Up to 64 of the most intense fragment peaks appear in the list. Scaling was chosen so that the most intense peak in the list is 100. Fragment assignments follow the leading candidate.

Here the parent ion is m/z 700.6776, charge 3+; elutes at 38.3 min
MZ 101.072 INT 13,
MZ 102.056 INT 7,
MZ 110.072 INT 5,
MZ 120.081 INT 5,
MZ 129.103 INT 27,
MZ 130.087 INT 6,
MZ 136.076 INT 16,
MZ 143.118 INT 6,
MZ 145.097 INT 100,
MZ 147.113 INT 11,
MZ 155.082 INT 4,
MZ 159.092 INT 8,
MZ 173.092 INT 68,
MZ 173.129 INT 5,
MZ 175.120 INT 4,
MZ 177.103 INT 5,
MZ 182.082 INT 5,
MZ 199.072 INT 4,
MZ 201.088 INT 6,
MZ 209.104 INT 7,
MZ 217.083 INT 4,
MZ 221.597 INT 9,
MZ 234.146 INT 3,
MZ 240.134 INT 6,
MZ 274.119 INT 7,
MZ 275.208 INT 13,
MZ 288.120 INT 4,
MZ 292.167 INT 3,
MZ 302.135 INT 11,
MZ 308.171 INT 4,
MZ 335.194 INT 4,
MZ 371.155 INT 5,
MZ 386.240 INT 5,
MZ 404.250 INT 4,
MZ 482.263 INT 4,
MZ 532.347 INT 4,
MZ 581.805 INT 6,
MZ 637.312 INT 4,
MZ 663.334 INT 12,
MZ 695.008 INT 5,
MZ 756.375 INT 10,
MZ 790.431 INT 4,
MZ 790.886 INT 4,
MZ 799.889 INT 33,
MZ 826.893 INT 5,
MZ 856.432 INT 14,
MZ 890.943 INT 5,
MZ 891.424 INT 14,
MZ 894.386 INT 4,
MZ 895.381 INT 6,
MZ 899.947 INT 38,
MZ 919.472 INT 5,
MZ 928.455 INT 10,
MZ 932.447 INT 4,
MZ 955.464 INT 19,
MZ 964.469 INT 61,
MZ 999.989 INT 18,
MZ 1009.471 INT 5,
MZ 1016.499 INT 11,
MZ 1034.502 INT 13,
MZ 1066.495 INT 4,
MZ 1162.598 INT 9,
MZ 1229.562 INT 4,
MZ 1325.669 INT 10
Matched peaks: 147.113 (y1), 275.208 (y2), 404.250 (y3), 532.347 (y4), 790.431 (y6), 919.472 (y7), 1034.502 (y8), 1162.598 (y9), 581.805 (y9(2+)), 1325.669 (y10), 663.334 (y10(2+)), 756.375 (y11(2+)), 799.889 (y12(2+)), 856.432 (y13(2+)), 899.947 (y14(2+)), 964.469 (y15(2+)), 999.989 (y16(2+)), 173.092 (b2), 302.135 (b3), 129.103 (y1-18), 130.087 (y1-17), 386.240 (y3-18), 1016.499 (y8-18), 790.886 (y12-18(2+)), 890.943 (y14-18(2+)), 955.464 (y15-18(2+)), 155.082 (b2-18), 371.155 (b4-18), 145.097 (a2), 695.008 (precursor-17(3+)), 199.072 (internal-ES-18), 201.088 (internal-AE), 217.083 (internal-ES), 274.119 (internal-SW), 288.120 (internal-AES), 292.167 (internal-YK), 102.056 (imm E), 136.076 (imm Y), 159.092 (imm W)
Top hit: TAESLSWYKDEEEKEKK - almost certain
Mods: none | Monoisotopic mass: 2099.0059 Da | Share of listed intensity explained: 81% | Bond coverage: 15 of 16 | Protein: Dynamin-2 (DNM2, P50570) | Species: Homo sapiens | Measured neutral mass: 2099.011 Da | Residues the ladder does not order: none

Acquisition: This one is from Homo sapiens. The sample: material: bladder tissue; method: LC-MS/MS, Q Exactive HF. The technique used to fragment the peptides was HCD.